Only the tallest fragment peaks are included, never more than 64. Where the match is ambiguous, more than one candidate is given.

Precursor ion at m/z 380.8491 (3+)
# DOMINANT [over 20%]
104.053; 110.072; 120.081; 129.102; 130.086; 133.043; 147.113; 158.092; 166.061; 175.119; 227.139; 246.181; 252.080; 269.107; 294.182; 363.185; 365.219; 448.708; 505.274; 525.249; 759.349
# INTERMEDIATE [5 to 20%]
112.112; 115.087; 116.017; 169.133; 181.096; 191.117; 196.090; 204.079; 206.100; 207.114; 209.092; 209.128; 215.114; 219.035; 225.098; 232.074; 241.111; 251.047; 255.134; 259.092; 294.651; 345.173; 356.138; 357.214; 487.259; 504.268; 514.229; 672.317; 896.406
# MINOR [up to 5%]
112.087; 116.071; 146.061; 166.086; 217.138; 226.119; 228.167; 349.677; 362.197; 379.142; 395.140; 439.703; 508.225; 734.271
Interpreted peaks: 147.113 = y_1, 294.182 = y_2, 365.219 = y_3, 525.249 = y_4, 672.317 = y_5, 759.349 = y_6, 896.406 = y_7, 448.708 = y_7(2+), 514.229 = y_8(2+), 129.102 = y_1-H2O, 130.086 = y_1-NH3, 508.225 = y_4-NH3, 439.703 = y_7-H2O(2+), 217.138 = a_2, 356.138 = internal MHS, 379.142 = internal FC(cam)A, 395.140 = internal SFC(cam), 104.053 = Imm-M, 110.072 = Imm-H, 120.081 = Imm-F, 133.043 = Imm-C(cam)
Peptide matches:
1. LMHSFC(cam)AFK (almost certain, 99%)
Monoisotopic mass: 1139.5256 Da
Explained intensity: 48%
Bond coverage: 8 of 8
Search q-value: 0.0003
Protein's organism: Homo sapiens
Precursor neutral mass: 1139.525 Da

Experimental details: The sample originates from Homo sapiens. Digest: trypsin. Acquisition instrument: Q Exactive.